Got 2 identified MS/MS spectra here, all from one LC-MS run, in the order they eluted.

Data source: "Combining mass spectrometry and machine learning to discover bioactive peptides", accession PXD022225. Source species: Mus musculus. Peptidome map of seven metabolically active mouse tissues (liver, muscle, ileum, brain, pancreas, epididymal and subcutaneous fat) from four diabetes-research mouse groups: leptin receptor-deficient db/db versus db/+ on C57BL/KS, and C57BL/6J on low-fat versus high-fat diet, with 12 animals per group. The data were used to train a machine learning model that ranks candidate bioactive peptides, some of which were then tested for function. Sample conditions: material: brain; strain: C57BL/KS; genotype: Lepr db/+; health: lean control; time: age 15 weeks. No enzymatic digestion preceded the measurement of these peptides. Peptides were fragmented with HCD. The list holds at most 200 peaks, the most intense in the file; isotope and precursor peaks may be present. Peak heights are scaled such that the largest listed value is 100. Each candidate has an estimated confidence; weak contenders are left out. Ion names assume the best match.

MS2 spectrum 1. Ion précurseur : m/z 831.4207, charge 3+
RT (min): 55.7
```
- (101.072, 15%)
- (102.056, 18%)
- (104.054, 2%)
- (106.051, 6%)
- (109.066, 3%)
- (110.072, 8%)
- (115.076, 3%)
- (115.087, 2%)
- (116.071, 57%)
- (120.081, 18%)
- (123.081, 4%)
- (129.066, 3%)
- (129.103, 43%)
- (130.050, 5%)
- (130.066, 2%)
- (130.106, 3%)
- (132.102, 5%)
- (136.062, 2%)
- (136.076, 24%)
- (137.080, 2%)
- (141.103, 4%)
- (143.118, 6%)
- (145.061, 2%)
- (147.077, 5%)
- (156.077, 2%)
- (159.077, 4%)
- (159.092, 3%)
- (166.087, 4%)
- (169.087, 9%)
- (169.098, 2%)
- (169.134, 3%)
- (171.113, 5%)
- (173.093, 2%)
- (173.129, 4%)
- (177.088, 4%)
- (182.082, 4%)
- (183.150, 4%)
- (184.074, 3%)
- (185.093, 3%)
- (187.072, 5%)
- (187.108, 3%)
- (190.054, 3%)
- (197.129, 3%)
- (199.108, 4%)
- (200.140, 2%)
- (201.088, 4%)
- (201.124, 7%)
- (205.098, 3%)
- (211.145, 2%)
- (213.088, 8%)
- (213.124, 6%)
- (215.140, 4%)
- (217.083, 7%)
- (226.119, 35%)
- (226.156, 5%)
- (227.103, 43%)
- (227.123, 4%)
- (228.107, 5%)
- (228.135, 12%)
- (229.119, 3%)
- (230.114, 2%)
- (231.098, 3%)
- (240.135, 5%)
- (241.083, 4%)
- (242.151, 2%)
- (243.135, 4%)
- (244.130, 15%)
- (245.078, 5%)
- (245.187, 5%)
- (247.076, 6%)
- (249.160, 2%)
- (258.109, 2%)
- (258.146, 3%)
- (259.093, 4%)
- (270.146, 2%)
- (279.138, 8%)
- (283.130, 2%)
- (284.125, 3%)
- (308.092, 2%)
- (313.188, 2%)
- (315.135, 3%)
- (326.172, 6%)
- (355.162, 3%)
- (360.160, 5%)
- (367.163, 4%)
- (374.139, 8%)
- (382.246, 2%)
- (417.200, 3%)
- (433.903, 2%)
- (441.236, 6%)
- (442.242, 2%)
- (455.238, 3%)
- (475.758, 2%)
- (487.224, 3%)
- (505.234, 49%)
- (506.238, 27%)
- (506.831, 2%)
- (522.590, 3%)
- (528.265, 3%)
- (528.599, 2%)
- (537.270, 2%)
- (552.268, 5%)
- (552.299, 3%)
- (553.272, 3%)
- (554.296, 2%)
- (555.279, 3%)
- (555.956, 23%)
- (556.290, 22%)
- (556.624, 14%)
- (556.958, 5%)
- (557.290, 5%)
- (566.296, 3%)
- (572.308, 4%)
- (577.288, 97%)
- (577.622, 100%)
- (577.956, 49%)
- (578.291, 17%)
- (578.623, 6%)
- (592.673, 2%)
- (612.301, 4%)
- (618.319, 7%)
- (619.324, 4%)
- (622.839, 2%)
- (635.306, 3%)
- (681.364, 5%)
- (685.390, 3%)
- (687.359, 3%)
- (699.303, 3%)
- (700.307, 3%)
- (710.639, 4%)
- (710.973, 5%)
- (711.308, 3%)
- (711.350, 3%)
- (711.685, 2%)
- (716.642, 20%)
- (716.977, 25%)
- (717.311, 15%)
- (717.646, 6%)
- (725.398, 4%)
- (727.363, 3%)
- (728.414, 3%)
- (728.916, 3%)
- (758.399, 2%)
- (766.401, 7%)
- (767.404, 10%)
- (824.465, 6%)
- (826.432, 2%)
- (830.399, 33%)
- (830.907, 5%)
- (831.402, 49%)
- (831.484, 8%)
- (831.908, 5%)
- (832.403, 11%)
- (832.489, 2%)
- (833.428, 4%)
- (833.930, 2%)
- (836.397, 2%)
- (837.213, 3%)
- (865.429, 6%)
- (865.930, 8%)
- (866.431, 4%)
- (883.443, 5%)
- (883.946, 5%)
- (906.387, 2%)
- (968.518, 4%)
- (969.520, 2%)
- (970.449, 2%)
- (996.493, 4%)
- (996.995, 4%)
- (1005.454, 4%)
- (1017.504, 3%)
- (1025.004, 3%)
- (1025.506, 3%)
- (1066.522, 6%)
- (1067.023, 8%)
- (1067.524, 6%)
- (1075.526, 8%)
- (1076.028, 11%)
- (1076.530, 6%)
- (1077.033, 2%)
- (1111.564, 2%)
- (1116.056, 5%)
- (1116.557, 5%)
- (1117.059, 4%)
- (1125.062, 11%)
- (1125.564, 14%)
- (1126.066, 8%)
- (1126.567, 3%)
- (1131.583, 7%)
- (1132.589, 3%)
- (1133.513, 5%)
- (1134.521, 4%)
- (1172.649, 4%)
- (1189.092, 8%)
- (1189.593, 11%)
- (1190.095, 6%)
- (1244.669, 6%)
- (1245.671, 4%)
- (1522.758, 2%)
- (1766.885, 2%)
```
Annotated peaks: y1 116.071, y2-NH3 227.103, y2-H2O 226.119, imm(Y) 136.076, imm(E) 102.056, imm(Q) 101.072, y2 244.130, b22^2 isotope 1125.564, int GAV 228.135, b23^2 isotope 1189.593, b22^2 1125.062, b21^2 isotope 1076.028, b21^2 1075.526, b21-H2O^2 isotope 1067.023, b23^2 1189.092, b22^2 2nd isotope 1126.066, b12 1131.583, b13 1244.669, b9 824.465, y3-NH3 326.172, b21^2 2nd isotope 1076.530, b23^2 2nd isotope 1190.095, b21-H2O^2 2nd isotope 1067.524, b21-H2O^2 1066.522, b5-NH3^2 240.135, b22-H2O^2 1116.056, b2 226.156, b17^2 883.443, b22-H2O^2 isotope 1116.557, y2-NH3 isotope 228.107, b17^2 isotope 883.946, b8 725.398, b19^2 996.493, b11 968.518, b19^2 isotope 996.995, y2-H2O isotope 227.123, b13 isotope 1245.671, b22-H2O^2 2nd isotope 1117.059, y6-H2O 612.301, b12 isotope 1132.589, int PEG 284.125, b12^2 566.296, int GTV 258.146, b20^2 isotope 1025.506, b20^2 1025.004, b22^2 3rd isotope 1126.567, y7 727.363, b11-H2O^2 475.758, b13^2 622.839, b4 382.246, b15 1522.758, imm(Y) isotope 137.080, b21^2 3rd isotope 1077.033, b11 isotope 969.520, int TGA 230.114
Shortlist:
#1 PKGVNTGAVGSYIYDKDPEGTVQP	almost certain
PTMs: none | Precursor error: +6.9 ppm | Matched intensity: 29% | Taxon: Mus musculus | Stretches of unproven order: P1-K2, G3-V4, N5-A8, G10-S11, Y14-D15, K16-D17, P18-E19

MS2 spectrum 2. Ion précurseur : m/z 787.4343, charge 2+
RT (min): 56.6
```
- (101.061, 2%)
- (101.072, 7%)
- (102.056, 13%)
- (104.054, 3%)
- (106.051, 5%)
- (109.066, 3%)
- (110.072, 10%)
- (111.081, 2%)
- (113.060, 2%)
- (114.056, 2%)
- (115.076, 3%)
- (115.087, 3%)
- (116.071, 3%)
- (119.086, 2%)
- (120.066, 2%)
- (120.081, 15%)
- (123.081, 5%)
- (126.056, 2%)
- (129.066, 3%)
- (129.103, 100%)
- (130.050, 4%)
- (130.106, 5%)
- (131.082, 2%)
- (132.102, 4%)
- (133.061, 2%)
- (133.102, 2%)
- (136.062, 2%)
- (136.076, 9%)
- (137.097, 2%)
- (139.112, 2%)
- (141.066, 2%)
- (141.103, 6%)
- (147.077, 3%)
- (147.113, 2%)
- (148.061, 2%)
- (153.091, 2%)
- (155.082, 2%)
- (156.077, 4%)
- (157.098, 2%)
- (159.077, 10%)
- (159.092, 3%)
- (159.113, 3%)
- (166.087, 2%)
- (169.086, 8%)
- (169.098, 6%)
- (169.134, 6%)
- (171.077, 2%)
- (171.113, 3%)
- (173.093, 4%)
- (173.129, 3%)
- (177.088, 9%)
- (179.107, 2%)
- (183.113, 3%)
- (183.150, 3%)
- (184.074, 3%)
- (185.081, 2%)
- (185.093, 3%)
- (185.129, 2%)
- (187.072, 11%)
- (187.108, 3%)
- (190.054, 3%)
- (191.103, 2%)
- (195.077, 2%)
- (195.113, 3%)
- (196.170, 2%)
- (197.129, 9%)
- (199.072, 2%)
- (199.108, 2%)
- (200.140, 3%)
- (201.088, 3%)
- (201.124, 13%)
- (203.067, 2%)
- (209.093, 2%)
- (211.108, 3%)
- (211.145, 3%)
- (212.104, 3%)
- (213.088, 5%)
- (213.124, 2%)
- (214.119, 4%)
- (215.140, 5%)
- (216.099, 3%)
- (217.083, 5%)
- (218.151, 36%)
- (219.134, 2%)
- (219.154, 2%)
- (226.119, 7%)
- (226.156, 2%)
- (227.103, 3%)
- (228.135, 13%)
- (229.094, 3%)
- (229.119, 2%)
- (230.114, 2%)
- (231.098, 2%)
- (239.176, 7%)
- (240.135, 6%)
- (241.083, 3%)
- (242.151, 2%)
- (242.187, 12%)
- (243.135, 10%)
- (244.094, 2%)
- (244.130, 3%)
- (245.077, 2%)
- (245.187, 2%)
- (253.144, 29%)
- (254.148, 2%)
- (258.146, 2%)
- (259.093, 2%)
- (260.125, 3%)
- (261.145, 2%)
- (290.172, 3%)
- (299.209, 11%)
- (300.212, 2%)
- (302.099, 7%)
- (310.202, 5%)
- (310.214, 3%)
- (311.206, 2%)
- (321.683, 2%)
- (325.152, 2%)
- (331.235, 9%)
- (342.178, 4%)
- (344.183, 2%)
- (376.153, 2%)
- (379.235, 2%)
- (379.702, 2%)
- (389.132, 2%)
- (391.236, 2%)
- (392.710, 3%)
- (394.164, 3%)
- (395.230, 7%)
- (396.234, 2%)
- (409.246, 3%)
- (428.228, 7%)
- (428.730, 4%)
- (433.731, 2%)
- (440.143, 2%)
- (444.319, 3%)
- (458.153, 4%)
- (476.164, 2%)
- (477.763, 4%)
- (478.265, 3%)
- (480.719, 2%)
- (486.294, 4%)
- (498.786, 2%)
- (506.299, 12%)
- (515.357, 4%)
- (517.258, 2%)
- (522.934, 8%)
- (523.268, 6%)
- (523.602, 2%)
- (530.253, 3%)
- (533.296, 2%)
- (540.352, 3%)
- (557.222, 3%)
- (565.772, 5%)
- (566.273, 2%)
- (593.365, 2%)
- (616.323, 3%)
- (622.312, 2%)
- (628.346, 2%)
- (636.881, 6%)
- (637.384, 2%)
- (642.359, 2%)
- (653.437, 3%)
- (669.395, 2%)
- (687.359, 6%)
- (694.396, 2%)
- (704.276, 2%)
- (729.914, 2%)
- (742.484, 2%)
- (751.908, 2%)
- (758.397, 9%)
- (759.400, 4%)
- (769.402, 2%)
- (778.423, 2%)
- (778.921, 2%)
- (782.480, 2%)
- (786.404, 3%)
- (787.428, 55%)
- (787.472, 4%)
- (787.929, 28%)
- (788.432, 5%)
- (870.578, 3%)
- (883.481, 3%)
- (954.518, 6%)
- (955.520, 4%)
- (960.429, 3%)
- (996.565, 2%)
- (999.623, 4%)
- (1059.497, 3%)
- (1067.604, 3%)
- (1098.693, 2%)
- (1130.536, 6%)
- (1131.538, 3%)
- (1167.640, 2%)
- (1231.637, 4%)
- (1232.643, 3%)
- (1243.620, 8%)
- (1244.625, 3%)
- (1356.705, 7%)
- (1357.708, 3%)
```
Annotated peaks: precursor^2 787.428, y2 218.151, precursor^2 isotope 787.929, y2-NH3 201.124, imm(E) 102.056, b2 187.072, a2 159.077, y3 331.235, b12 1243.620, b13 1356.705, b3 302.099, imm(Q) 101.072, b11 1130.536, y12^2 636.881, b11^2 565.772, precursor^2 2nd isotope 788.432, b5-H2O 458.153, y5 515.357, y9 999.623, b9 960.429, b13 isotope 1357.708, y4 444.319, y2-H2O 200.140, y8 870.578, b10 1059.497, b10^2 530.253, b12 isotope 1244.625, b6-H2O 557.222, b11 isotope 1131.538, y13^2 694.396, precursor-H2O^2 778.423, b4 389.132, b12^2 622.312, y14^2 729.914, y11^2 593.365, b9^2 480.719, b5 476.164, y2 isotope 219.154, precursor-H2O^2 isotope 778.921, b7 704.276, y7 742.484, b11^2 isotope 566.273, y10 1098.693, y12^2 isotope 637.384
Shortlist:
#1 DADSSVEKQVALLKA	almost certain
PTMs: none | Precursor error: +11.5 ppm | Matched intensity: 31% | Taxon: Mus musculus | Stretches of unproven order: K14-A15